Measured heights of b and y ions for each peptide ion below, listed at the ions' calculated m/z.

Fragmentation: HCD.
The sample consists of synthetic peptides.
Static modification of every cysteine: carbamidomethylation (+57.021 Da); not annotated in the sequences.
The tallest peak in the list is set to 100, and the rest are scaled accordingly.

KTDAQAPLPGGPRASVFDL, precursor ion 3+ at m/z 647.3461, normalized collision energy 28
904.968 <100.0> "b18++"
847.455 <55.0> "b17++"
247.129 <44.0> "y2"
825.446 <42.0> "b8"
615.310 <41.0> "b6"
773.920 <38.0> "b16++"
132.102 <36.0> "y1"
558.296 <24.0> "y11++"
1115.584 <15.0> "y11"
356.685 <11.0> "b7++"
724.386 <7.0> "b15++"
394.197 <5.0> "y3"
544.273 <5.0> "b5"
1018.532 <5.0> "y10"
308.158 <4.0> "b6++"
345.177 <3.0> "b3"
904.489 <3.0> "y8"
416.214 <2.0> "b4"
807.436 <2.0> "y7"
961.510 <2.0> "y9"
272.640 <1.0> "b5++"
645.352 <1.0> "b13++"
680.870 <1.0> "b14++"
712.362 <1.0> "b7"

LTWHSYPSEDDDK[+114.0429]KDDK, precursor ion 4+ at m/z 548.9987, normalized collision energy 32
703.307 <100.0> "y11++"
598.259 <53.0> "y14+++"
262.140 <41.0> "y2"
654.781 <36.0> "y10++"
147.113 <27.0> "y1"
828.355 <25.0> "y13++"
693.968 <24.0> "y16+++"
896.885 <24.0> "y14++"
431.717 <23.0> "y6++"
660.285 <21.0> "y15+++"
215.139 <17.0> "b2"
469.207 <16.0> "y11+++"
489.230 <14.0> "y7++"
546.744 <13.0> "y8++"
784.839 <13.0> "y12++"
611.265 <12.0> "y9++"
788.373 <11.0> "b6"
1092.480 <11.0> "y8"
747.400 <10.0> "y5"
977.453 <10.0> "y7"
625.309 <8.0> "b5"
862.427 <8.0> "y6"
1308.555 <8.0> "y10"
1405.608 <8.0> "y11"
377.167 <7.0> "y3"
374.203 <6.0> "y5++"
538.277 <4.0> "b4"
1221.523 <4.0> "y9"
189.087 <2.0> "y3++"

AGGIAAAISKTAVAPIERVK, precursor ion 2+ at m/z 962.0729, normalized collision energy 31
1298.779 <100.0> "y12"
1083.652 <69.0> "y10"
512.283 <61.0> "b7"
812.499 <49.0> "y7"
741.462 <47.0> "y6"
441.246 <41.0> "b6"
1411.863 <39.0> "y13"
982.604 <33.0> "y9"
1211.747 <32.0> "y11"
1482.900 <28.0> "y14"
370.208 <25.0> "b5"
911.567 <25.0> "y8"
625.367 <24.0> "b8"
898.044 <23.0> "y18++"
812.991 <21.0> "y16++"
299.171 <18.0> "b4"
941.541 <16.0> "b11"
1553.937 <16.0> "y15"
741.954 <14.0> "y14++"
402.282 <12.0> "y3"
1111.647 <12.0> "b13"
889.020 <11.0> "b19++"
839.486 <10.0> "b18++"
1012.579 <10.0> "b12"
1182.684 <10.0> "b14"
777.472 <9.0> "y15++"
1624.974 <8.0> "y16"
712.399 <7.0> "b9"
147.113 <5.0> "y1"
840.494 <5.0> "b10"
531.325 <4.0> "y4"
649.893 <4.0> "y12++"
706.435 <4.0> "y13++"
186.087 <3.0> "b3"

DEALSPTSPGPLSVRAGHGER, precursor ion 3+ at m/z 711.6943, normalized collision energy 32
809.426 <100.0> "y16++"
316.114 <64.0> "b3"
852.942 <62.0> "y17++"
245.077 <57.0> "b2"
666.860 <25.0> "y13++"
710.376 <12.0> "y14++"
909.484 <10.0> "y18++"
760.900 <9.0> "y15++"
175.119 <7.0> "y1"
429.198 <7.0> "b4"
516.230 <6.0> "b5"
618.334 <3.0> "y12++"
945.003 <3.0> "y19++"
181.095 <1.0> "y3++"
626.300 <1.0> "y6"

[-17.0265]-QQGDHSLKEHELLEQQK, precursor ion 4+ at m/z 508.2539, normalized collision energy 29
597.639 <100.0> "y15+++"
645.357 <48.0> "y5"
532.273 <42.0> "y4"
240.098 <40.0> "b2"
540.290 <38.0> "y13+++"
636.784 <30.0> "b11++"
578.632 <28.0> "y14+++"
741.402 <21.0> "y12++"
147.113 <19.0> "y1"
758.441 <18.0> "y6"
572.263 <17.0> "b10++"
693.326 <16.0> "b12++"
424.858 <13.0> "b11+++"
500.248 <12.0> "b13+++"
323.182 <9.0> "y5++"
275.171 <8.0> "y2"
403.230 <8.0> "y3"
462.553 <8.0> "b12+++"
543.262 <8.0> "b14+++"
814.389 <8.0> "b14++"
297.119 <7.0> "b3"
512.775 <7.0> "y8++"
628.634 <7.0> "b16+++"
749.868 <7.0> "b13++"
887.483 <7.0> "y7"
494.603 <6.0> "y12+++"
379.724 <4.0> "y6++"
641.344 <4.0> "y10++"
381.844 <3.0> "b10+++"
577.296 <3.0> "y9++"

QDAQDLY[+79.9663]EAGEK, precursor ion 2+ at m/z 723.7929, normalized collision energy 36
404.214 <100.0> "y4"
1004.397 <100.0> "y8"
776.286 <90.0> "y6"
333.177 <86.0> "y3"
147.113 <84.0> "y1"
244.093 <69.0> "b2"
315.130 <66.0> "b3"
889.370 <65.0> "y7"
533.257 <58.0> "y5"
276.155 <31.0> "y2"
1203.493 <26.0> "y10"

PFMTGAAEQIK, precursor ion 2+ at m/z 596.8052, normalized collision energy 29
948.482 <100.0> "y9"
245.128 <87.0> "b2"
817.441 <68.0> "y8"
716.394 <41.0> "y7"
1095.550 <37.0> "y10"
376.169 <17.0> "b3"
588.335 <10.0> "y5"
147.113 <8.0> "y1"
659.372 <8.0> "y6"
388.255 <7.0> "y3"
477.217 <7.0> "b4"
260.197 <5.0> "y2"
517.298 <5.0> "y4"
933.413 <5.0> "b9"
605.275 <3.0> "b6"
805.355 <3.0> "b8"
1046.498 <3.0> "b10"
409.224 <1.0> "y8++"
534.238 <1.0> "b5"
548.279 <1.0> "y10++"
676.312 <1.0> "b7"

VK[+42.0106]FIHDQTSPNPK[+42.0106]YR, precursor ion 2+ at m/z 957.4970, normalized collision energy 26
1247.601 <100.0> "y10"
1384.660 <98.0> "y11"
822.910 <95.0> "y13++"
692.834 <92.0> "y11++"
816.436 <78.0> "y6"
417.250 <73.0> "b3"
1132.575 <55.0> "y9"
903.468 <54.0> "y7"
907.963 <47.0> "y14++"
270.181 <45.0> "b2"
667.393 <42.0> "b5"
1004.516 <42.0> "y8"
605.341 <35.0> "y4"
782.420 <32.0> "b6"
749.376 <31.0> "y12++"
910.478 <17.0> "b7"
530.334 <16.0> "b4"
1309.654 <16.0> "b11"
1497.745 <16.0> "y12"
1644.813 <15.0> "y13"
1098.558 <11.0> "b9"
719.383 <10.0> "y5"
1011.526 <10.0> "b8"

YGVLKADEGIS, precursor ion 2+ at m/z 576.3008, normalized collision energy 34
719.357 <100.0> "y7"
933.468 <79.0> "b9"
591.262 <71.0> "y6"
221.092 <38.0> "b2"
320.160 <36.0> "b3"
405.198 <33.0> "y4"
106.050 <32.0> "y1"
832.441 <30.0> "y8"
520.225 <27.0> "y5"
931.509 <24.0> "y9"
276.155 <12.0> "y3"
747.404 <12.0> "b7"
433.245 <11.0> "b4"
219.134 <8.0> "y2"
632.377 <6.0> "b6"
467.237 <5.0> "b9++"
988.531 <5.0> "y10"
561.340 <4.0> "b5"
876.446 <4.0> "b8"
1046.552 <3.0> "b10"
416.724 <1.0> "y8++"